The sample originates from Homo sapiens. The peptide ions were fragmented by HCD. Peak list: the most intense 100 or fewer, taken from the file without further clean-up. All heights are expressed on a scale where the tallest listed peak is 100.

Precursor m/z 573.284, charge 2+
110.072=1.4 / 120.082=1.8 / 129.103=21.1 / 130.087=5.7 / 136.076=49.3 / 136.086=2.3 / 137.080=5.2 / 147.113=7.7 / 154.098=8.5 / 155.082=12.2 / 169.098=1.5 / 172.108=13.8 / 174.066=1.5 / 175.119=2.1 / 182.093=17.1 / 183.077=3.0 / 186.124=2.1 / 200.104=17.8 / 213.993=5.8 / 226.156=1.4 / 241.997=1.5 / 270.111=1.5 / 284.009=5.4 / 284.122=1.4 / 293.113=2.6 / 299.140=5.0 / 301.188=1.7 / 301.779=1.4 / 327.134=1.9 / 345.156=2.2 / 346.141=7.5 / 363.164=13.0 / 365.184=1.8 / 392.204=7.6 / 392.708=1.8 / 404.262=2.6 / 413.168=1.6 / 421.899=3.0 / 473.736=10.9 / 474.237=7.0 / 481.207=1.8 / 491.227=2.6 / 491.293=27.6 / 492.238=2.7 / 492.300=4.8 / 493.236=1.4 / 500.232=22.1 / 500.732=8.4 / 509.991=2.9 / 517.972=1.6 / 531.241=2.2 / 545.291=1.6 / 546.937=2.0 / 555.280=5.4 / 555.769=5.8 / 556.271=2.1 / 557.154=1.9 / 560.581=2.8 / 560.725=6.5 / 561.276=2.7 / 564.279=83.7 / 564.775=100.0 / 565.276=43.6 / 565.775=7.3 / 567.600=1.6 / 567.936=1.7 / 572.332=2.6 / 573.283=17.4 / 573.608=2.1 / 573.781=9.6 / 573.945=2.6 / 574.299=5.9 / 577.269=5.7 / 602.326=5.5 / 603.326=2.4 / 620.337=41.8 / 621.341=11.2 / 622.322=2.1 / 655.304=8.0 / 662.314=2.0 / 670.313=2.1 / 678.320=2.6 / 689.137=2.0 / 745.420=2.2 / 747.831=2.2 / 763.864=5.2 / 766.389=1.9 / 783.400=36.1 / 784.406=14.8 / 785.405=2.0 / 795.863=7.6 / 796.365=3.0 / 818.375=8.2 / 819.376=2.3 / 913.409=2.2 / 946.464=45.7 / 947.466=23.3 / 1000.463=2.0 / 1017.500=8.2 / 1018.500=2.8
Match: QAYYESTRK (99%)
Modifications: none
Theoretical neutral mass: 1144.5513 Da
Matched intensity: 80%
Backbone bonds with an ion: 7 of 8
Measured neutral mass: 1144.553 Da
Order not shown by the fragments: T7-R8
Ion assignments:
parent-NH3++	564.775
parent-H2O++	564.279
Y immonium	136.076
y7+	946.464
parent-NH3++ isotope	565.276
y5+	620.337
y6+	783.400
y4+	491.293
y7+ isotope	947.466
b8++	500.232
y1-H2O+	129.103
b2+	200.104
parent++	573.283
b2-H2O+	182.093
y6+ isotope	784.406
a2+	172.108
b3+	363.164
y5+ isotope	621.341
y7++	473.736
parent++ isotope	573.781
b8++ isotope	500.732
y8+	1017.500
y1+	147.113
y6++	392.204
b3-NH3+	346.141
parent-NH3++ 2nd isotope	565.775
y7++ isotope	474.237
y1-NH3+	130.087
y5-H2O+	602.326
Y immonium isotope	137.080
internal-YY-CO	299.140
y4+ isotope	492.300
b2-NH3+	183.077
y8+ isotope	1018.500
b8-H2O++	491.227
internal-YE	293.113
y3+	404.262
y5-H2O+ isotope	603.326
b3-H2O+	345.156
y6+ 2nd isotope	785.405
internal-YY	327.134
y6++ isotope	392.708